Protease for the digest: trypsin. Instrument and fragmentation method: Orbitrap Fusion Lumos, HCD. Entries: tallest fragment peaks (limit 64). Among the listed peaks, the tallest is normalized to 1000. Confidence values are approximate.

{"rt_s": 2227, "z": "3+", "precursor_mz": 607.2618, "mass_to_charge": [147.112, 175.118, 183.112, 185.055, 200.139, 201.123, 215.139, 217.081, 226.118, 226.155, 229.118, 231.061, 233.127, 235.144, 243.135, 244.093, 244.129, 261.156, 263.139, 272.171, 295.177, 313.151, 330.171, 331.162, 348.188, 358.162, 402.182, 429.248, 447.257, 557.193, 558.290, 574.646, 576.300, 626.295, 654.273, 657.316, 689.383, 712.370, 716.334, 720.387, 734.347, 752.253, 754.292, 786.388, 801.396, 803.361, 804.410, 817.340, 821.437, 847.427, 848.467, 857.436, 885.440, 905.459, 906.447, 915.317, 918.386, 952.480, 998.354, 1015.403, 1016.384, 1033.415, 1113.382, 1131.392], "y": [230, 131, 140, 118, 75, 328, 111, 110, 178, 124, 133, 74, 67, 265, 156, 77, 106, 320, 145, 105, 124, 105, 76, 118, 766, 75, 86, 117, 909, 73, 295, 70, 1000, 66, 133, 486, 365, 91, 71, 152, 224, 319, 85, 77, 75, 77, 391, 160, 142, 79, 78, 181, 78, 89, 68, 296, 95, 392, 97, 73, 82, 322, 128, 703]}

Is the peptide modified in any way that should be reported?
Yes, modified as follows: phosphorylation on S3.

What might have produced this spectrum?
* DDS(+79.97)PKEYTDLEVSNK [99%]

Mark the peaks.
147.112 y1+, 201.123 int(DL-CO), 215.139 int(LE-CO), 217.081 int(TD), 226.155 int(PK), 229.118 int(DL), 231.061 b2+, 243.135 int(LE), 244.129 y2-NH3+, 261.156 y2+, 331.162 y3-NH3+, 348.188 y3+, 358.162 int(DLE), 429.248 y4-H2O+, 447.257 y4+, 557.193 b9-H2O++, 558.290 y5-H2O+, 576.300 y5+, 654.273 b6-H3PO4+, 689.383 y6+, 752.253 b6+, 804.410 y7+, 817.340 b7-H3PO4+, 905.459 y8+, 915.317 b7+, 918.386 b8-H3PO4+, 998.354 b8-H2O+, 1033.415 b9-H3PO4+, 1113.382 b9-H2O+, 1131.392 b9+

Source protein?
Reticulon-4 (Rtn4, Q99P72), residues 855 to 869.

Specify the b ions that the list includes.
b2, b6, b7 and b9.